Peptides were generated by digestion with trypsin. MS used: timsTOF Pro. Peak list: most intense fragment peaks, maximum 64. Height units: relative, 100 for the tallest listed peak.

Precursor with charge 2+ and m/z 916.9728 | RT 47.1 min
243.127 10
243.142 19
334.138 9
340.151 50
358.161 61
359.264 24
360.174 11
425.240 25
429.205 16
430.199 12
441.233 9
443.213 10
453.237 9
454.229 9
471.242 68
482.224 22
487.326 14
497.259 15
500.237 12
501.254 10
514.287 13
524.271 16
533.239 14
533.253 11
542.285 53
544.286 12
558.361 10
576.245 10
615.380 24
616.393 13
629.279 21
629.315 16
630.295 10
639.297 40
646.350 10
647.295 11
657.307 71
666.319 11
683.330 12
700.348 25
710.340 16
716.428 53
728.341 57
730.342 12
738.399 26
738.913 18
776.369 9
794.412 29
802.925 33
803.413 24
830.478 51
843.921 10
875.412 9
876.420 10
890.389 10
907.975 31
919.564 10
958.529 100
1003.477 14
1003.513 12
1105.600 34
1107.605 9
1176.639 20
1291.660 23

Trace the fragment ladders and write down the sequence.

The neutral mass of the precursor (m/z 916.9728, 2+) is 1831.931 Da.

y series from the C-terminal end, starting value H2O + H+ (19.018):
y? 359.264: +340.246 = residues left unassigned
y? 487.326: +128.062 = Q
y? 558.361: +71.035 = A
y? 615.380: +57.019 = G
y? 716.428: +101.048 = T
y? 830.478: +114.050 = N
y? 958.529: +128.051 = Q
y? 1105.600: +147.071 = F
y? 1176.639: +71.039 = A
y? 1291.660: +115.021 = D
Last y ion to whole peptide (MH+): 541.28 = residues left unassigned

b ladder, read from the N-terminal end, beginning with a proton (1.007):
b? 358.161: +357.154 = residues left unassigned
b? 471.242: +113.081 = L/I
b? 542.285: +71.043 = A
b? 657.307: +115.022 = D
b? 728.341: +71.034 = A
b? 875.412: +147.071 = F
b? 1003.477: +128.065 = Q

The steps fix <357.154>LADAFQNTGAQ<340.246>, where a mass stands for residues that they leave open. Leu and Ile weigh the same, so both are written L.

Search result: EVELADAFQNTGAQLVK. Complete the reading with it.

357.154 = EVE (calculated 357.154)
340.246 = LVK (calculated 340.247)
Total: 1831.932 Da calculated, 1831.931 Da from the precursor.

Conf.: 99%
Fragment ions:
334.138,int. DAF
340.151,b3-H2O
358.161,b3
359.264,y3
453.237,b4-H2O
471.242,b4
487.326,y4
514.287,a5
524.271,b5-H2O
542.285,b5
558.361,y5
615.380,y6
629.315,a6
639.297,b6-H2O
657.307,b6
700.348,a7
710.340,b7-H2O
716.428,y7
728.341,b7
738.399,y14^2+
794.412,y15-NH3^2+
802.925,y15^2+
830.478,y8
875.412,b8
907.975,parent-H2O^2+
958.529,y9
1003.477,b9
1105.600,y10
1176.639,y11
1291.660,y12